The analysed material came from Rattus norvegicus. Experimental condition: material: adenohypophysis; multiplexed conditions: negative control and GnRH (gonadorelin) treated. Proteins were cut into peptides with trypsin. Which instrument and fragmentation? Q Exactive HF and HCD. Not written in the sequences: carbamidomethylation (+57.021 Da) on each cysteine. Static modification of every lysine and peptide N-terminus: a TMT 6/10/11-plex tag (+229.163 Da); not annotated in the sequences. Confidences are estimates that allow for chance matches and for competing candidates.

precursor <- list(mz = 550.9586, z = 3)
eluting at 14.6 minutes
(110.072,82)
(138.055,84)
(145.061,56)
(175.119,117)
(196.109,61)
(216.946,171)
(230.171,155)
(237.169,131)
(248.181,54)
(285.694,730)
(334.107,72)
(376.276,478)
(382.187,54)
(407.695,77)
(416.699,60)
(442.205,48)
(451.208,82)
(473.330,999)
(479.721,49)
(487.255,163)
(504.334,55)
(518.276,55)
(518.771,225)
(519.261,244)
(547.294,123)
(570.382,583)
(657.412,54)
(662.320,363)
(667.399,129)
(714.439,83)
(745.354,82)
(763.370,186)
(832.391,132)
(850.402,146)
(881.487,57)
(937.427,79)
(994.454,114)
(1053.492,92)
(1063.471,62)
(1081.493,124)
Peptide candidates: {"TSEDTSSGSPPK": 0.99}
Mods: only the fixed ones; Elemental formula: C63[13C]8H117N15[15N]2O27; Mass error: +1.6 ppm; Bonds covered: 9 of 11; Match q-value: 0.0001; Source protein: Apoptosis inhibitor 5 (Api5, B1WC49); Protein positions: 456-467; Taxon: Rattus norvegicus; Precursor neutral mass: 1649.854 Da
Fragment ions:
* 376.276 = y1
* 473.330 = y2
* 237.169 = y2^2
* 570.382 = y3
* 285.694 = y3^2
* 657.412 = y4
* 714.439 = y5
* 547.294 = b3
* 662.320 = b4
* 763.370 = b5
* 850.402 = b6
* 937.427 = b7
* 994.454 = b8
* 1081.493 = b9
* 745.354 = b5-H2O
* 832.391 = b6-H2O
* 1063.471 = b9-H2O
* 1053.492 = a9
* 145.061 = internal SG
* 230.171 = cleaved tag